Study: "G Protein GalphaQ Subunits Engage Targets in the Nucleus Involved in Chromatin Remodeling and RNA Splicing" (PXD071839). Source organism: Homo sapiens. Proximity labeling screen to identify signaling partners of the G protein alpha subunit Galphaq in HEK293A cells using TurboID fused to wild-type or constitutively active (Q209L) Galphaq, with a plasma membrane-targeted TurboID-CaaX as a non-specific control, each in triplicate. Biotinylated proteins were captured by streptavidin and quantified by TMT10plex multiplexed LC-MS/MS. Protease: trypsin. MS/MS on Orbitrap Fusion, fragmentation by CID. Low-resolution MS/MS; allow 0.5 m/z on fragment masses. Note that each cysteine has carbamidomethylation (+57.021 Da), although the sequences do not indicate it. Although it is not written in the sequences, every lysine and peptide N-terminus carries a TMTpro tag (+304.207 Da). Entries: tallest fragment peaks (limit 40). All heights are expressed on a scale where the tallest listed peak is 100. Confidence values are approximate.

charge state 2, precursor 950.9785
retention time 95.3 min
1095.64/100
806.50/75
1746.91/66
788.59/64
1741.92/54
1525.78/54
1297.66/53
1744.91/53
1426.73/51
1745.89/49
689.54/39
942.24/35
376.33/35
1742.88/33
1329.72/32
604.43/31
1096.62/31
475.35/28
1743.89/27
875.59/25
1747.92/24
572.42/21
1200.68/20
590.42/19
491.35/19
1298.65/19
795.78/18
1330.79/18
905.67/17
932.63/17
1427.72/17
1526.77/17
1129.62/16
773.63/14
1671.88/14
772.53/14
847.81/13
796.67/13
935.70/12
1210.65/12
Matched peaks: {"376.33": "b1+", "475.35": "b2+", "572.42": "y5+", "604.43": "b3+", "772.53": "y7+", "806.50": "b5+", "935.70": "y8+", "942.24": "p-H2O++", "1095.64": "y9+", "1096.62": "y9+ 13C", "1129.62": "b7+", "1200.68": "b8+", "1210.65": "y10+", "1297.66": "y11+", "1298.65": "y11+ 13C", "1329.72": "b9+", "1330.79": "b9+ 13C", "1426.73": "y12+", "1427.72": "y12+ 13C", "1525.78": "y13+", "1526.77": "y13+ 13C"}
Peptide candidates:
* AVESDCYAEQVVAR (99%)
Precursor mass error: +5.4 ppm
From protein: Semaphorin-4C (SEMA4C, Q9C0C4)
Residues: 243-256
Species: Homo sapiens
Neutral mass: 1899.942 Da
Order not fixed by the main ion series: Q10-R14